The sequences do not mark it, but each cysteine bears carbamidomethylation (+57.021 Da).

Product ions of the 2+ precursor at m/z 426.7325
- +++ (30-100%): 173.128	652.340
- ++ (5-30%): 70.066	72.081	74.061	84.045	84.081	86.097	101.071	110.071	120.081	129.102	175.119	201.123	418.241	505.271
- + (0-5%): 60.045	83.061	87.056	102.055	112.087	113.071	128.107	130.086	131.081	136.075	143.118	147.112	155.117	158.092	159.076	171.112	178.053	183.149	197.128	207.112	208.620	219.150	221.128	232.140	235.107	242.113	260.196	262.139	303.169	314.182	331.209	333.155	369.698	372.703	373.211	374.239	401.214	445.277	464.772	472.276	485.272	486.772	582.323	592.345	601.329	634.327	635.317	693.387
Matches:
* TVFSSGVR (confidence 99%)
Mods: none; Chemical formula: C37H61N11O12; Precursor error: +0.4 ppm; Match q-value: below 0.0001; Organism: Amycolatopsis mediterranei; Measured neutral mass: 851.450 Da; Residues whose order the peaks leave open: T1-V2, G6-V7
Annotation:
S immonium: 60.05
V immonium: 72.08
a1: 74.06
R-NH3 immonium: 112.09
F immonium: 120.08
y1-NH3: 158.09
a2: 173.13
y1: 175.12
b2: 201.12
internal-FS-CO: 207.11
internal-FS: 235.11
y3-NH3: 314.18
y3: 331.21
y4-NH3: 401.21
y4: 418.24
y5: 505.27
y6-H2O: 634.33
y6-NH3: 635.32
y6: 652.34

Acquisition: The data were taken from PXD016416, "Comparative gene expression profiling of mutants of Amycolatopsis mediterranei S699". Organism of origin: Amycolatopsis mediterranei S699. Sample conditions: material: cells. Peptides were generated by digestion with trypsin. Measurements were performed with Q Exactive as the instrument.